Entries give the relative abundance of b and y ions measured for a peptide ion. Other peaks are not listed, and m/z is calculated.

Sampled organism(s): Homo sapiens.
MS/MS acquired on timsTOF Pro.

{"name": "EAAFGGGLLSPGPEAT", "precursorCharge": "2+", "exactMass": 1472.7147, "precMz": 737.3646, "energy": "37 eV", "ions": {"272.1241": [100, "b(3)"], "417.1980": [42, "y(4)"], "419.1925": [81, "b(4)"], "474.2195": [99, "y(5)"], "533.2354": [32, "b(6)"], "571.2722": [86, "y(6)"], "590.2569": [89, "b(7)"], "658.3043": [50, "y(7)"], "703.3409": [24, "b(8)"], "816.4250": [45, "b(9)"], "1055.5367": [75, "y(12)"], "1057.5312": [45, "b(12)"]}}

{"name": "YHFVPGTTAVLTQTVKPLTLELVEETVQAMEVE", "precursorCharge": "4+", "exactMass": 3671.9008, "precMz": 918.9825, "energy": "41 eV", "ions": {"247.1288": [28, "y(2)"], "301.1295": [37, "b(2)"], "448.1979": [42, "b(3)"], "507.2119": [62, "y(4)"], "537.2744": [55, "b(10)++"], "547.2664": [80, "b(4)"], "644.3402": [100, "b(12)++"], "706.3076": [44, "y(6)"], "708.3695": [96, "b(13)++"], "872.4750": [44, "b(16)++"], "974.4730": [50, "b(9)"], "977.5435": [56, "b(18)++"], "1028.0673": [53, "b(19)++"], "1073.5415": [36, "b(10)"], "1084.6094": [54, "b(20)++"], "1149.1306": [25, "b(21)++"], "1186.6255": [15, "b(11)"], "1205.6727": [49, "b(22)++"], "1255.2069": [58, "b(23)++"], "1516.7794": [28, "b(14)"]}}

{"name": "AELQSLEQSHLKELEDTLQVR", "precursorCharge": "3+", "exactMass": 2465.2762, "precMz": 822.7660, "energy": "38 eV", "ions": {"314.1711": [35, "b(3)"], "402.2459": [77, "y(3)"], "515.3300": [62, "y(4)"], "551.7906": [78, "y(9)++"], "616.3777": [100, "y(5)"], "731.4046": [67, "y(6)"], "740.9095": [18, "y(12)++"], "747.3834": [77, "b(13)++"], "771.3883": [60, "b(7)"], "860.4472": [41, "y(7)"], "912.9761": [73, "y(15)++"], "969.5182": [79, "y(16)++"], "1013.0342": [66, "y(17)++"], "1077.0635": [48, "y(18)++"], "1102.5739": [32, "y(9)"], "1133.6055": [52, "y(19)++"]}}

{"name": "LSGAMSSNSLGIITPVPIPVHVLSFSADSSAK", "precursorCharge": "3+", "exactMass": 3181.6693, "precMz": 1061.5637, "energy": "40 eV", "ions": {"460.2224": [35, "b(5)"], "835.3615": [61, "b(9)"], "926.0042": [86, "y(18)++"], "1012.4946": [67, "y(10)"], "1033.0701": [33, "y(20)++"], "1086.0983": [70, "b(22)++"], "1118.1228": [100, "y(22)++"], "1347.6903": [61, "y(13)"], "1528.8040": [23, "b(16)"]}}

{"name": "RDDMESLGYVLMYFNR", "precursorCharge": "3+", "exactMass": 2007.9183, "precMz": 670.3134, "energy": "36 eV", "ions": {"289.1619": [19, "y(2)"], "387.1623": [26, "b(3)"], "436.2303": [25, "y(3)"], "452.6951": [22, "b(8)++"], "518.2028": [25, "b(4)"], "534.2267": [26, "b(9)++"], "599.2936": [83, "y(4)"], "647.2454": [14, "b(5)"], "730.3341": [100, "y(5)"], "734.2774": [46, "b(6)"], "843.4182": [43, "y(6)"], "847.3615": [29, "b(7)"], "904.3829": [75, "b(8)"], "942.4866": [22, "y(7)"], "1067.4463": [18, "b(9)"], "1105.5499": [20, "y(8)"], "1162.5714": [16, "y(9)"], "1166.5146": [12, "b(10)"]}}

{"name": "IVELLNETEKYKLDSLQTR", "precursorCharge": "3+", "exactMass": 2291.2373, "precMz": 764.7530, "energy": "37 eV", "ions": {"213.1598": [47, "b(2)"], "455.2864": [71, "b(4)"], "480.7773": [44, "y(8)++"], "604.3413": [35, "y(5)"], "626.3564": [63, "y(10)++"], "719.3682": [53, "y(6)"], "741.4016": [86, "y(12)++"], "805.9229": [37, "y(13)++"], "832.4523": [17, "y(7)"], "862.9443": [42, "y(14)++"], "919.4863": [63, "y(15)++"], "976.0284": [100, "y(16)++"], "1040.5497": [77, "y(17)++"], "1041.5463": [57, "b(9)"], "1090.0839": [51, "y(18)++"], "1123.6106": [53, "y(9)"], "1251.7056": [53, "y(10)"]}}

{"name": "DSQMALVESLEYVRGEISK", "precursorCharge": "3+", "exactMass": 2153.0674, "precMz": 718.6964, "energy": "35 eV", "ions": {"331.1248": [57, "b(3)"], "533.2025": [100, "b(5)"], "533.2930": [95, "y(5)"], "705.3672": [66, "y(12)++"], "754.9014": [90, "y(13)++"], "788.4625": [47, "y(7)"], "811.4434": [57, "y(14)++"], "846.9620": [97, "y(15)++"], "912.4822": [88, "y(16)++"], "1409.7271": [55, "y(12)"]}}

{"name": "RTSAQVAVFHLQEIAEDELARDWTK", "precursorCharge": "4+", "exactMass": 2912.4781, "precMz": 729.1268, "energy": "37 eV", "ions": {"248.1605": [52, "y(2)"], "434.2398": [83, "y(3)"], "509.7694": [76, "y(8)++"], "544.2838": [57, "b(5)"], "549.2961": [47, "b(10)++"], "605.8382": [67, "b(11)++"], "643.3522": [42, "b(6)"], "705.3679": [19, "y(5)"], "714.3893": [36, "b(7)"], "723.8648": [54, "y(12)++"], "734.3888": [81, "b(13)++"], "776.4050": [68, "y(6)"], "788.3861": [42, "y(13)++"], "813.4577": [100, "b(8)"], "852.4154": [89, "y(14)++"], "908.9574": [52, "y(15)++"], "948.4841": [48, "b(17)++"], "960.5261": [37, "b(9)"], "1013.0054": [98, "b(18)++"], "1051.0211": [94, "y(17)++"], "1262.6012": [31, "y(10)"]}}

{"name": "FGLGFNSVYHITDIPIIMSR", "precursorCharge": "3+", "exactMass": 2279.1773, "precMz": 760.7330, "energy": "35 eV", "ions": {"375.2027": [73, "b(4)"], "393.1915": [80, "y(3)"], "506.2755": [52, "y(4)"], "522.2711": [51, "b(5)"], "523.2892": [92, "y(9)++"], "561.7720": [85, "b(10)++"], "619.3596": [40, "y(5)"], "636.3140": [62, "b(6)"], "716.4124": [42, "y(6)"], "729.8923": [33, "y(12)++"], "779.4265": [75, "y(13)++"], "822.9425": [42, "y(14)++"], "879.9640": [80, "y(15)++"], "944.5234": [23, "y(8)"], "953.4982": [80, "y(16)++"], "982.0089": [95, "y(17)++"], "1038.5510": [100, "y(18)++"], "1045.5710": [48, "y(9)"], "1067.0616": [67, "y(19)++"], "1158.6552": [42, "y(10)"]}}